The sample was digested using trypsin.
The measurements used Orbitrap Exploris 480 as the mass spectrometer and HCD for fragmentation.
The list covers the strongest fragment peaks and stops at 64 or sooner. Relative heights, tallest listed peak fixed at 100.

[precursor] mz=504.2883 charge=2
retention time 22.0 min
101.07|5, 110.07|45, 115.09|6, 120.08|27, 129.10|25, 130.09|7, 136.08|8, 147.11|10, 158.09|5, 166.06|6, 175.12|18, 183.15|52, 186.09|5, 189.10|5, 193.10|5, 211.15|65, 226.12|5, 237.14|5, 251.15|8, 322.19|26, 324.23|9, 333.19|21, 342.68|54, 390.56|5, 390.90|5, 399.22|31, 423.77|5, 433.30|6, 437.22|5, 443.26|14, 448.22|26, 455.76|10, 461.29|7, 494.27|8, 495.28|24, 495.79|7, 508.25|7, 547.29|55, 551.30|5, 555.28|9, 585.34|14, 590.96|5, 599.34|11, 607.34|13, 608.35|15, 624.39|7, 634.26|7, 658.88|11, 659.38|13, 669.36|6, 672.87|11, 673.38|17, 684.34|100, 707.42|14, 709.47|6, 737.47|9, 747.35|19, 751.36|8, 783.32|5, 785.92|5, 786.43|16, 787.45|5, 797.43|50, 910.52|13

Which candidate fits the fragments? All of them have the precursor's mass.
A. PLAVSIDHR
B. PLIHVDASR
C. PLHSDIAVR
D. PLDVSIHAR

Pick B, PLIHVDASR.

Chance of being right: 0.99
Peak labels:
Imm-H: 110.07
y1-NH3: 158.09
y1: 175.12
a2: 183.15
b2: 211.15
HV internal: 237.14
IH internal: 251.15
b3: 324.23
y3: 333.19
y6++: 342.68
y7++: 399.22
a4: 433.30
y4: 448.22
y8++: 455.76
b4: 461.29
prec-H2O++: 495.28
y5: 547.29
y6: 684.34
y7: 797.43
y8: 910.52